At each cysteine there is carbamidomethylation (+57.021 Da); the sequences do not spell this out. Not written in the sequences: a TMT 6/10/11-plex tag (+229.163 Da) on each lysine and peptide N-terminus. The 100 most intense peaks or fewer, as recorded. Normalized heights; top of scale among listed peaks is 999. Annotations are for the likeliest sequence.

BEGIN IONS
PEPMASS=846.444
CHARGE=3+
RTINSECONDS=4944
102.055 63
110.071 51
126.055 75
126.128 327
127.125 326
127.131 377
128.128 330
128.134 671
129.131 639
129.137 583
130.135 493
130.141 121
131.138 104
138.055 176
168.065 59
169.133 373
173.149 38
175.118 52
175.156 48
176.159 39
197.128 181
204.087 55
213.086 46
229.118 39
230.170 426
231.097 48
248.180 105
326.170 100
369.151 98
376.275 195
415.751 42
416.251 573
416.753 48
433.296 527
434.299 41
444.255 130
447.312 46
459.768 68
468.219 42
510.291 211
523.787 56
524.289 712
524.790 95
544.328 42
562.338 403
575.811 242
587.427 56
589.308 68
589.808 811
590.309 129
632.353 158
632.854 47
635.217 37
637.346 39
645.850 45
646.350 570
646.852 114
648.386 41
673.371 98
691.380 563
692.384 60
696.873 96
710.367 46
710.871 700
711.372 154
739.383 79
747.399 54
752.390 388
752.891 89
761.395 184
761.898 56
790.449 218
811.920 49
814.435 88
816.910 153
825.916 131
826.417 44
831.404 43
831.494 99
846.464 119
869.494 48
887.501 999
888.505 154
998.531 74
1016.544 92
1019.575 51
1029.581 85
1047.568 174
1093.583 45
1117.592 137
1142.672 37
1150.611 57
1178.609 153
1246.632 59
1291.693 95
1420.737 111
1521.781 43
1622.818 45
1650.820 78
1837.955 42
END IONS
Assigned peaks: 887.501 y(6), 589.808 b(6)^2, 524.289 b(5)^2, 710.871 b(8)^2, 128.134 reporter, 129.131 reporter, 129.137 reporter, 416.251 b(3)^2, 646.350 b(7)^2, 691.380 y(4), 433.296 y(2), 130.135 reporter, 230.170 cleaved tag, 562.338 y(3), 752.390 b(9)-H2O^2, 127.131 reporter, 169.133 internal-PV-CO, 128.128 reporter, 126.128 reporter, 127.125 reporter, 790.449 y(5), 376.275 y(1), 761.395 b(9)^2, 197.128 internal-PV, 1047.568 b(5), 711.372 b(8)^2 iso1, 888.505 y(6) iso1, 1178.609 b(6), 816.910 b(10)-H2O^2, 1117.592 y(8), 825.916 b(10)^2, 444.255 y(6)^2, 590.309 b(6)^2 iso1, 130.141 reporter, 646.852 b(7)^2 iso1, 1420.737 b(8), 131.138 reporter, 326.170 internal-EPV, 831.494 b(3), 673.371 y(4)-H2O, 1291.693 b(7), 524.790 b(5)^2 iso1, 1016.544 y(7), 752.891 b(9)-H2O^2 iso1, 1650.820 b(10), 998.531 y(7)-H2O, 459.768 b(4)^2, 102.055 immonium E, 692.384 y(4) iso1, 1246.632 y(9), 1150.611 a(6), 761.898 b(9)^2 iso1, 587.427 b(1), 1019.575 a(5), 416.753 b(3)^2 iso1, 231.097 internal-ET, 869.494 y(6)-H2O, 213.086 internal-ET-H2O, 826.417 b(10)^2 iso1, 1521.781 b(9), 544.328 y(3)-H2O, 434.299 y(2) iso1, 229.118 internal-VE, 637.346 b(7)-H2O^2
Possible peptides:
* KEDSEMLETEPVEEGK [confident]
Modifications: only the fixed ones
Elemental formula: C100[13C]12H184N21[15N]3O39S
Matched intensity: 85%
Order not shown by the fragments: E2-D3

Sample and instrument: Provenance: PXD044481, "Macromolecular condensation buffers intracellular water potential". Species: Mus musculus. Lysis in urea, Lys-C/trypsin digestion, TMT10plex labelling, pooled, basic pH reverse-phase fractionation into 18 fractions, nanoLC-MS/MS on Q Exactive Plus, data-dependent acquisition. Recorded for this sample: material: primary lung fibroblasts; tmt channels: control, hypoosmotic, hyperosmotic, low temperature, high temperature (duplicates) mixed in one run. Proteins were subjected to digestion with trypsin. Precursor fragmentation: HCD.